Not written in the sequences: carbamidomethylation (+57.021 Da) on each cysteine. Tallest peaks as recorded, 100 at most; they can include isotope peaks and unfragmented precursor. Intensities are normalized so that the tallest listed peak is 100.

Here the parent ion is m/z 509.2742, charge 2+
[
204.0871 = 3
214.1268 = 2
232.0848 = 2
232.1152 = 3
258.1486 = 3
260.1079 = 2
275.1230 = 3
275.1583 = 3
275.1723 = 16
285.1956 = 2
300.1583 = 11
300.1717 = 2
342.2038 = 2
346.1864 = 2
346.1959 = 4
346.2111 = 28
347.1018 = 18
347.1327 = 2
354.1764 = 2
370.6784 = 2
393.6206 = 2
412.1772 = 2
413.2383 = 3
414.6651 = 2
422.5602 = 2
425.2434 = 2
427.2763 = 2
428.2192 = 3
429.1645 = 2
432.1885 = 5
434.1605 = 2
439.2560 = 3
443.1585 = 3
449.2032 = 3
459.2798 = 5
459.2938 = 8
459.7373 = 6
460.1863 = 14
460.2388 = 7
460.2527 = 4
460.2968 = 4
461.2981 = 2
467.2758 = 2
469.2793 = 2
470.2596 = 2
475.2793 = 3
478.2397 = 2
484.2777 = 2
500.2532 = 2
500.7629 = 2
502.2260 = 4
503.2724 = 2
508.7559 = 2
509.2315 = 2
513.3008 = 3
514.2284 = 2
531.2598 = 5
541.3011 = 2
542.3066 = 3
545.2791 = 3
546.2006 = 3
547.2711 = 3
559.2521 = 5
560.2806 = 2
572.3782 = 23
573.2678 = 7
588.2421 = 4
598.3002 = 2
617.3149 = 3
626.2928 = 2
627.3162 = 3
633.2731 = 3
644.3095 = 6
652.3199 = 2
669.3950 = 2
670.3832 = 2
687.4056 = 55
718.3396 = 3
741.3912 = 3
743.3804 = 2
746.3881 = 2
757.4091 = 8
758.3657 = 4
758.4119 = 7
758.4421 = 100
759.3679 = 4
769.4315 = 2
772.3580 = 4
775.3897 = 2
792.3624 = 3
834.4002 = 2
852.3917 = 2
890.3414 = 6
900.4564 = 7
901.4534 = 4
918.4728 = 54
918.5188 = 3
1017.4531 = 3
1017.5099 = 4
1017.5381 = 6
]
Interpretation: VCADLIAGAK [almost certain, 99%]
Calculated mass: 1016.5325 Da
Precursor error: +1.4 ppm
Share of listed intensity explained: 65%
Cleavages seen: 7 of 9
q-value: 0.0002
Measured neutral mass: 1016.534 Da
Order taken from the database: G8-K10
Ions assigned: 232.1152 a2, 258.1486 y3-NH3, 260.1079 b2, 275.1723 y3, 300.1583 internal ADL, 342.2038 internal DLI, 346.2111 y4, 347.1018 internal CAD, 413.2383 internal ADLI, 459.2938 y5, 459.7373 y9 2+, 460.1863 internal CADL, 460.2388 y9 2+ iso1, 500.7629 precursor-NH3 2+, 531.2598 a5, 559.2521 b5, 572.3782 y6, 669.3950 y7-H2O, 670.3832 y7-NH3, 687.4056 y7, 743.3804 b7, 758.4421 y8, 900.4564 y9-H2O, 901.4534 y9-H2O iso1, 918.4728 y9, 1017.5381 precursor

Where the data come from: The proteins underwent trypsin digestion. Recorded on timsTOF Pro.